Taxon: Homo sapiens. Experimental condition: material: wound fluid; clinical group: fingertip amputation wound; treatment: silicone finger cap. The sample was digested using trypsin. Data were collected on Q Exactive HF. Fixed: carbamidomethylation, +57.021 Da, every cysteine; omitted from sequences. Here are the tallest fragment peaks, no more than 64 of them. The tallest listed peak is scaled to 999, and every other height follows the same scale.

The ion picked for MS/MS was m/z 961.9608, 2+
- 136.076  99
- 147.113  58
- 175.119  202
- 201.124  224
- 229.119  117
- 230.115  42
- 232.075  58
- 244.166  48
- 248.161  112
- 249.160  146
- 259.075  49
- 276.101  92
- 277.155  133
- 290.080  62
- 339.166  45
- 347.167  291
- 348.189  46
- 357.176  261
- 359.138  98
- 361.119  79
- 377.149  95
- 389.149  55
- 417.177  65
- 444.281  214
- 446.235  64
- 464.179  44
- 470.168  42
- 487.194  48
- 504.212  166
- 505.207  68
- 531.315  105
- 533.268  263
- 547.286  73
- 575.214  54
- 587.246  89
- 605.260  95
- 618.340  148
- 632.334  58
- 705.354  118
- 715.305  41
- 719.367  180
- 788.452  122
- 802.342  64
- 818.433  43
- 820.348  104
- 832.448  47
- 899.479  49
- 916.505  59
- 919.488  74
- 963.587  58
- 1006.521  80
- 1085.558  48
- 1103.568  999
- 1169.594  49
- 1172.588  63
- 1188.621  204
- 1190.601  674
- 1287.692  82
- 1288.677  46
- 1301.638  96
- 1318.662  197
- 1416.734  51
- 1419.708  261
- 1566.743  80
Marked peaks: 1190.601 = y12+, 347.167 = y3+, 1419.708 = y14+, 357.176 = b3+, 201.124 = a2+, 175.119 = y1+, 1318.662 = y13+, 504.212 = b4+, 705.354 = y7+, 229.119 = b2+, 359.138 = internal QM(ox)T-H2O, 1301.638 = y13-NH3+, 377.149 = internal QM(ox)T, 605.260 = b5+, 276.101 = internal QM(ox), 587.246 = b5-H2O+, 1566.743 = y15+, 547.286 = y5+, 505.207 = internal QM(ox)TQ, 1172.588 = y12-H2O+, 339.166 = b3-H2O+, 818.433 = y8+, 230.115 = internal TQ, 715.305 = b6-H2O+
Best hit: DIQM(ox)TQTPSSLSASLGDR, probability 98%
Formula: C77H131N23O32S
Precursor mass error: +1.0 ppm
Backbone bonds with an ion: 10 of 17
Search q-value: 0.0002
Precursor neutral mass: 1921.907 Da